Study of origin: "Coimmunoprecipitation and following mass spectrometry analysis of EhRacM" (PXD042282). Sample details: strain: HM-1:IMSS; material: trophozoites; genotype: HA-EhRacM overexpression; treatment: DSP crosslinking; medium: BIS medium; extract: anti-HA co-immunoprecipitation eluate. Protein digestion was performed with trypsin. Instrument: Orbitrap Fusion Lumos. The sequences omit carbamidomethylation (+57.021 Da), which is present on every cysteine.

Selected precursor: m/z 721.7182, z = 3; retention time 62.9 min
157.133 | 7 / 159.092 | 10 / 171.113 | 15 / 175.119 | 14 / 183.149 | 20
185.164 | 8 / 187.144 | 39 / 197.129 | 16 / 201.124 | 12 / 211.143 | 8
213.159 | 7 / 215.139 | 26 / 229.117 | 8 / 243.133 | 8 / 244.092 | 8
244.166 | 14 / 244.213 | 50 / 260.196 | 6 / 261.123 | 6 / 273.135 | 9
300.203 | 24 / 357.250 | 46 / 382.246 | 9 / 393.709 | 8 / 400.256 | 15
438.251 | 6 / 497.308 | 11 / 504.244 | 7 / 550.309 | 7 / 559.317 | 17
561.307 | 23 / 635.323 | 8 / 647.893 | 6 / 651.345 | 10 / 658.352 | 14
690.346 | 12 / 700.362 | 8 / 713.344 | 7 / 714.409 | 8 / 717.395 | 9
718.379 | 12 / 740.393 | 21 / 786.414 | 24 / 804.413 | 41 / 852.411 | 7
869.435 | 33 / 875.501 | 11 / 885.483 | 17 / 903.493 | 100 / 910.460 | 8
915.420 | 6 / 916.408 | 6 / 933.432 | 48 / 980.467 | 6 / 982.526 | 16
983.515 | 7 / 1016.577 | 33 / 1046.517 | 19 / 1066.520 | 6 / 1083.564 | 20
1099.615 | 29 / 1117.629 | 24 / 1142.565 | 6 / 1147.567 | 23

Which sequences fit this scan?
KGITPYGSVITIENEGM(ox)PIK
ID confidence: almost certain, 99%

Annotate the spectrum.
260.196 -> y(2), 357.250 -> y(3), 561.307 -> y(5), 690.346 -> y(6), 933.432 -> y(8), 1046.517 -> y(9), 1147.567 -> y(10), 400.256 -> b(4), 497.308 -> b(5), 717.395 -> b(7), 903.493 -> b(9), 1016.577 -> b(10), 1117.629 -> b(11), 559.317 -> b(11)++, 740.393 -> y(7)-CH4SO, 869.435 -> y(8)-CH4SO, 915.420 -> y(8)-H2O, 916.408 -> y(8)-NH3, 982.526 -> y(9)-CH4SO, 1083.564 -> y(10)-CH4SO, 382.246 -> b(4)-H2O, 700.362 -> b(7)-NH3, 786.414 -> b(8)-H2O, 393.709 -> b(8)-H2O++, 885.483 -> b(9)-H2O, 1099.615 -> b(11)-H2O, 550.309 -> b(11)-H2O++, 875.501 -> a(9), 171.113 -> int(GI), 183.149 -> int(PI-CO), 185.164 -> int(VI-CO), 187.144 -> int(IT-CO), 197.129 -> int(IT-H2O), 211.143 -> int(PI), 213.159 -> int(VI), 215.139 -> int(IT), 243.133 -> int(IE), 244.092 -> int(EN), 261.123 -> int(PY), 504.244 -> int(PYGSV)

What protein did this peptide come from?
DNAJ homolog subfamily A member 1, putative (EHI_182520, C4LV33), residues 295 to 314.

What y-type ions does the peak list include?
y2, y3, y5, y6, y8, y9 and y10.

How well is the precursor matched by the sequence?
The error is +1.6 ppm relative to the theoretical m/z of 721.7170.

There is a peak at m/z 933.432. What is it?
m/z 933.432 is y(8): the last 8 residues (ENEGMPIK), charge 1+.